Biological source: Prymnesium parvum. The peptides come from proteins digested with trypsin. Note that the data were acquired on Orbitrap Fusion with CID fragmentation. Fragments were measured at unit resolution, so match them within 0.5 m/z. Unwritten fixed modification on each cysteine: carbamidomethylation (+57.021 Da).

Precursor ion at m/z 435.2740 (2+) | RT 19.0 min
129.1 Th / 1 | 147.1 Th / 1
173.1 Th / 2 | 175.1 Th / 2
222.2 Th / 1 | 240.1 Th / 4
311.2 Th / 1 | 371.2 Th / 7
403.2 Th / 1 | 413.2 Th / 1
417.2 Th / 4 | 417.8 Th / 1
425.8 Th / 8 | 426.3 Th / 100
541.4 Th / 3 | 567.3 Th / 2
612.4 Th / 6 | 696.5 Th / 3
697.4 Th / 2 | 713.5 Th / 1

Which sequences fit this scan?
EKAPLLAK, very strong

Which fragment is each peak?
y(1) (147.1), b(2)-H2O (240.1), b(3)-H2O (311.2), y(7)++ (371.2), prec-H2O++ (426.3), y(5) (541.4), y(6) (612.4)

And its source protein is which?
Mitochondrial carrier protein (AB1Y20_003624, A0AB34J5C6), residues 141 to 148.

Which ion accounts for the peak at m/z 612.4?
The identity of the m/z 612.4 peak is y(6): the last 6 residues (APLLAK), charge 1+.